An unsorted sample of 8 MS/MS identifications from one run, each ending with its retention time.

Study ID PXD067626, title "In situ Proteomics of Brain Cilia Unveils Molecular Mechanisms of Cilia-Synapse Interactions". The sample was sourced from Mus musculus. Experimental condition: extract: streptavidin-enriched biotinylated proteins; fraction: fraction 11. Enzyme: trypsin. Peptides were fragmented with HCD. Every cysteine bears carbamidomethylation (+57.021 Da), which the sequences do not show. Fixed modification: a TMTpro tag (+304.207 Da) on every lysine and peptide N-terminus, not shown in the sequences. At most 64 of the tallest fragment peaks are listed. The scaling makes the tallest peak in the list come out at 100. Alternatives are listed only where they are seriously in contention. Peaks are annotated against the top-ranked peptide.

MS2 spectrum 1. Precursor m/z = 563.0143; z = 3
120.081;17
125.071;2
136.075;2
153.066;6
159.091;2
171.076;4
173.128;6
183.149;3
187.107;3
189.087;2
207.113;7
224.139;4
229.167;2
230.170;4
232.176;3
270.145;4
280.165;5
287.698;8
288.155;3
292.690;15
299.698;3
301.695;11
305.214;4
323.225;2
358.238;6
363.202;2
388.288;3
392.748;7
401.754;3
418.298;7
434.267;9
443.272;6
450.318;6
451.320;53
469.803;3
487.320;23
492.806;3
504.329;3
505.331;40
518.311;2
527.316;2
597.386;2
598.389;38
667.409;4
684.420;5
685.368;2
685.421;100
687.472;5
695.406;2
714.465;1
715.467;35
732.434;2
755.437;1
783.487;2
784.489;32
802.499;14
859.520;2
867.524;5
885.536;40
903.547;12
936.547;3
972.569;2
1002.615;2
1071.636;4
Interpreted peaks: 685.42 y3; 451.32 y1; 505.33 b2; 885.54 y5; 598.39 y2; 715.47 b4; 784.49 y4; 487.32 b2-H2O; 120.08 Imm-F; 802.50 b5; 903.55 b6; 434.27 y5-H2O++; 418.30 b1; 392.75 y4++; 443.27 y5++; 687.47 a4; 867.52 y5-H2O; 270.15 STV-H2O internal; 171.08 ST-H2O internal; 1071.64 b8-H2O; 305.21 cleaved tag; 667.41 y3-H2O; 299.70 y2++; 187.11 VS internal; 288.16 STV internal; 972.57 y6; 1002.62 b7; 189.09 ST internal
Potential peptides:
1) LSPLSTVSFK - confident
Recorded at 73.6 min

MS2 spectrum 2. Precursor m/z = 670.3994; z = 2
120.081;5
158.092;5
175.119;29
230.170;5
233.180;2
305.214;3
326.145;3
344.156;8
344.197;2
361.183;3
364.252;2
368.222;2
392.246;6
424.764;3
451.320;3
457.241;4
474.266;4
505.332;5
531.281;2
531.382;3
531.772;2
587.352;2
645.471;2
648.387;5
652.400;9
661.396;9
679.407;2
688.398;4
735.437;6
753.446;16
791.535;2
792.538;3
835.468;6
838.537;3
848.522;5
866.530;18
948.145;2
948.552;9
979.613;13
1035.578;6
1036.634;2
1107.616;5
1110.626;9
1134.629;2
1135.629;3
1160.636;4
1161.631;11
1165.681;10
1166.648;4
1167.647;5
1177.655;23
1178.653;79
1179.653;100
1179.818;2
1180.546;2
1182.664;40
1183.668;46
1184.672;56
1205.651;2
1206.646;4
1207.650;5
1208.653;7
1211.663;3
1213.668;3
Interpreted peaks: 175.12 y1; 866.53 b5; 753.45 b4; 979.61 b6; 1165.68 b8; 652.40 b3; 948.55 y8; 661.40 precursor-H2O++; 344.16 y3-NH3; 392.25 b1; 835.47 y7; 735.44 b4-H2O; 505.33 b2; 120.08 Imm-F; 848.52 b5-H2O; 158.09 y1-NH3; 688.40 y6; 457.24 y4-NH3; 474.27 y4; 305.21 cleaved tag; 361.18 y3; 838.54 a5; 1036.63 b7; 587.35 y5; 364.25 a1
Potential peptides:
1) SLFTLLGER - confident
Recorded at 78.3 min

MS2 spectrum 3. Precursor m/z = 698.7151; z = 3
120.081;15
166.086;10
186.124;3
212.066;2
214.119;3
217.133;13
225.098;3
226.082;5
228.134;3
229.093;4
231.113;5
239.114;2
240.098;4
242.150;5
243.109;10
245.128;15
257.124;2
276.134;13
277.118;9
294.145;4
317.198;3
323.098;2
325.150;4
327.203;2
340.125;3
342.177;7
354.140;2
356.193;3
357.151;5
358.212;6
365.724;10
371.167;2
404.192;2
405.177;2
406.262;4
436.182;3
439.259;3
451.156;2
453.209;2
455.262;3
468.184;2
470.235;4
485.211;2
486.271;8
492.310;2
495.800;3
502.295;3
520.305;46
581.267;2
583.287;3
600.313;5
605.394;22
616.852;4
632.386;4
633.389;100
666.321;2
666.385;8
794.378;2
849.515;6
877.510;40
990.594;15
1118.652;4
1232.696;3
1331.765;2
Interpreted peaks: 633.39 b3; 520.31 b2; 877.51 b5; 605.39 a3; 120.08 Imm-F; 990.59 b6; 245.13 PF internal; 217.13 PF-CO internal; 276.13 y2-H2O; 166.09 y1; 243.11 QN internal; 277.12 y2-NH3; 486.27 PFLQ internal; 342.18 QNV internal; 358.21 IPF internal; 849.52 a5; 600.31 PFLQN internal; 242.15 LQ internal; 357.15 NNQ internal; 406.26 b1; 294.15 y2; 1118.65 b7; 229.09 NN internal; 470.24 LNNQ internal; 186.12 NV-CO internal; 214.12 NV internal; 356.19 LQN internal; 228.13 NI internal; 502.30 b2-H2O; 1232.70 b8; 455.26 LQNV internal; 404.19 y3-H2O; 492.31 a2; 485.21 NNQQ internal; 257.12 QQ internal; 405.18 y3-NH3; 1331.77 b9; 327.20 NVL internal; 371.17 NQQ internal
Potential peptides:
1) TNIPFLQNVLNNQQF - confident
Recorded at 83.6 min

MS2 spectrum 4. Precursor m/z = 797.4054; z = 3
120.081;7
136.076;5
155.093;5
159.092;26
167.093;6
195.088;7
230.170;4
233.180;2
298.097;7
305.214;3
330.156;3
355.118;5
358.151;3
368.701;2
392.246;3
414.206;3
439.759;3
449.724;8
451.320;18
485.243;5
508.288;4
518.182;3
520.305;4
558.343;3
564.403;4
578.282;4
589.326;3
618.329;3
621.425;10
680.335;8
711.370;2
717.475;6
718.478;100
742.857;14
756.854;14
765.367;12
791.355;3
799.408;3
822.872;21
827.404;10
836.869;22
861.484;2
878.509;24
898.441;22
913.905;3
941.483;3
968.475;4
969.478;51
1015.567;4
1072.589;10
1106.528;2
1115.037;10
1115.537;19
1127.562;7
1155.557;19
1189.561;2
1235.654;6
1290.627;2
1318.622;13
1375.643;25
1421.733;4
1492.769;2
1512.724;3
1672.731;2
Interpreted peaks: 718.48 y4; 969.48 b6; 159.09 Imm-W; 1375.64 b9; 878.51 y5; 898.44 b5; 836.87 b11++; 1155.56 b7; 451.32 y1; 756.85 b10++; 1318.62 b8; 1072.59 y7; 621.43 y3; 827.40 b4; 680.34 b3; 1127.56 a7; 195.09 GH internal; 298.10 HC internal; 120.08 Imm-F; 167.09 GH-CO internal; 1235.65 y8; 136.08 Imm-Y; 355.12 GHC internal; 564.40 y2; 1015.57 y6; 520.31 b2; 508.29 y6++; 1421.73 y9; 618.33 y8++; 392.25 b1; 358.15 YGH internal; 305.21 cleaved tag; 439.76 y5++; 799.41 a4; 913.91 b13++; 941.48 a6; 518.18 YGHC internal; 1290.63 a8; 861.48 y5-NH3; 711.37 y9++; 1672.73 b11; 1492.77 y10
Potential peptides:
1) SQCFAAWYGHCPGLK - confident
Recorded at 66.9 min

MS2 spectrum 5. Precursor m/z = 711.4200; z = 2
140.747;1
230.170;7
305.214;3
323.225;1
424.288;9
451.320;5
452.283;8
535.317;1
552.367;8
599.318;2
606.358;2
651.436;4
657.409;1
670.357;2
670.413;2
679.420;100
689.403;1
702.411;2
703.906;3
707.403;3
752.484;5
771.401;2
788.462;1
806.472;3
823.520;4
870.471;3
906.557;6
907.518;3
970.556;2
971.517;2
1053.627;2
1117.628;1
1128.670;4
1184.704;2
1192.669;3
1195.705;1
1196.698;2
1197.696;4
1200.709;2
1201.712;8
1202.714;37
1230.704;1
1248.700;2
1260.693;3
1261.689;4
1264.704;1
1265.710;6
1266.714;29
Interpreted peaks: 679.42 precursor-CH4SO++; 424.29 a1; 552.37 y2; 452.28 b1; 906.56 y6-CH4SO; 451.32 y1; 752.48 y4; 823.52 y5; 651.44 y3; 806.47 b5-CH4SO; 870.47 b5; 305.21 cleaved tag; 707.40 b4-CH4SO; 907.52 b6-CH4SO; 970.56 y6; 771.40 b4; 670.36 b3; 606.36 b3-CH4SO; 702.41 precursor-H2O++; 971.52 b6; 599.32 b2; 535.32 b2-CH4SO
Potential peptides:
1) FM(+15.99)ATVTK - confident
Recorded at 43.3 min

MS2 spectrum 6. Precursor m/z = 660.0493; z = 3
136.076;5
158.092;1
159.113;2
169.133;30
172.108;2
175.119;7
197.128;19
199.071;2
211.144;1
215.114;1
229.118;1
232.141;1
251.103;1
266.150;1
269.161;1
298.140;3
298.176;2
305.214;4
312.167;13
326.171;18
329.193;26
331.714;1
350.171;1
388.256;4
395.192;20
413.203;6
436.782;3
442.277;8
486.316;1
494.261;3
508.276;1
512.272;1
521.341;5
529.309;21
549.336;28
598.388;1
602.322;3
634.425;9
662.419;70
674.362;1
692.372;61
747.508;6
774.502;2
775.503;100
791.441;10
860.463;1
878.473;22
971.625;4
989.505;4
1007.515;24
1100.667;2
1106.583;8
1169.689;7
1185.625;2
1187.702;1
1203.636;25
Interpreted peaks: 775.50 b4; 662.42 b3; 692.37 y6; 169.13 PV-CO internal; 549.34 b2; 329.19 y3; 1203.64 y11; 1007.52 y9; 878.47 y8; 529.31 y5; 197.13 PV internal; 326.17 PVE internal; 312.17 y3-NH3; 791.44 y7; 634.43 a3; 442.28 y4; 1106.58 y10; 1169.69 b8-H2O; 175.12 y1; 747.51 a4; 413.20 PVES internal; 136.08 Imm-Y; 521.34 a2; 971.63 b6; 989.51 y9-H2O; 305.21 cleaved tag; 602.32 y11++; 1100.67 b7; 1185.63 y11-H2O; 298.18 SIP internal; 158.09 y1-NH3; 674.36 y6-H2O; 1187.70 b8; 251.10 YS internal; 215.11 y2-NH3; 232.14 y2; 860.46 y8-H2O; 350.17 SVY internal; 211.14 LP internal; 512.27 PVESV internal; 229.12 VE internal
Potential peptides:
1) PFLLPVESVYSIPGR - confident
Recorded at 81.8 min

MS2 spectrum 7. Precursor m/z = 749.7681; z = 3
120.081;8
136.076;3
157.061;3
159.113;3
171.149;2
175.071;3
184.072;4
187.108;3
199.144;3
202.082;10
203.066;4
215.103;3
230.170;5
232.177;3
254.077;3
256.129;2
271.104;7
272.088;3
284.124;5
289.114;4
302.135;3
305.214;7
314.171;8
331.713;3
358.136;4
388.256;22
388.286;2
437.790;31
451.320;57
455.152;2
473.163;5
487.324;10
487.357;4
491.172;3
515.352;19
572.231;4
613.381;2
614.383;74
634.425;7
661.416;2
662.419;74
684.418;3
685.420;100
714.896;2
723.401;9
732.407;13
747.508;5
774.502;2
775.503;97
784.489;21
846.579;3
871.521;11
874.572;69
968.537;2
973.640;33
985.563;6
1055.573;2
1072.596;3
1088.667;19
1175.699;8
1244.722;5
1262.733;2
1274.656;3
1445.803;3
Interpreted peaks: 685.42 y3; 775.50 b4; 662.42 b3; 614.38 y2; 874.57 b5; 451.32 y1; 973.64 b6; 784.49 y4; 515.35 b2; 1088.67 b7; 871.52 y5; 202.08 SN internal; 120.08 Imm-F; 314.17 VVD internal; 1175.70 b8; 271.10 SSN-H2O internal; 634.43 a3; 305.21 cleaved tag; 985.56 y6; 284.12 VDS-H2O internal; 1244.72 b9-H2O; 747.51 a4; 487.36 a2; 289.11 SSN internal; 203.07 DS internal; 184.07 SN-H2O internal; 215.10 VD internal; 136.08 Imm-Y; 187.11 SV internal; 1274.66 y9; 175.07 SS internal; 1072.60 y7; 302.14 VDS internal; 159.11 SV-CO internal; 1445.80 b11-H2O; 157.06 SS-H2O internal; 199.14 VV internal; 846.58 a5; 1262.73 b9; 171.15 VV-CO internal; 968.54 y6-NH3; 1055.57 y7-NH3
Potential peptides:
1) PLFIVVDSSNSVAYK - confident
Recorded at 79.8 min

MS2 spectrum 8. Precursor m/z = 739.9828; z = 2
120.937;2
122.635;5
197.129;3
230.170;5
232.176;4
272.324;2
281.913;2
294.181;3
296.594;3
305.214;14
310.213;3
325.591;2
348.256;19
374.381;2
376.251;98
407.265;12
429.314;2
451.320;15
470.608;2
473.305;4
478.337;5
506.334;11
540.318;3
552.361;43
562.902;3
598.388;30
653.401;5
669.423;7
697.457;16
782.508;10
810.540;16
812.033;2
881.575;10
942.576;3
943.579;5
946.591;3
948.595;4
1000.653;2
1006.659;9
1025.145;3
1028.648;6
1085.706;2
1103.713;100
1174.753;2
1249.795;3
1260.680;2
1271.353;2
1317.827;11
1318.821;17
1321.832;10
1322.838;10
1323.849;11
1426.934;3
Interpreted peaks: 1103.71 y7; 376.25 b1; 552.36 y7++; 598.39 y2; 348.26 a1; 697.46 y3; 810.54 y4; 451.32 y1; 305.21 cleaved tag; 407.27 PPVL internal; 506.33 PPVLV internal; 782.51 b5; 881.58 b6; 1006.66 y6; 669.42 b4; 1028.65 b7; 653.40 PPVLVF internal; 473.31 b2; 294.18 PPV internal; 197.13 PV internal; 310.21 PVL internal; 1000.65 a7
Potential peptides:
1) APPVLVFK - confident
Recorded at 73.0 min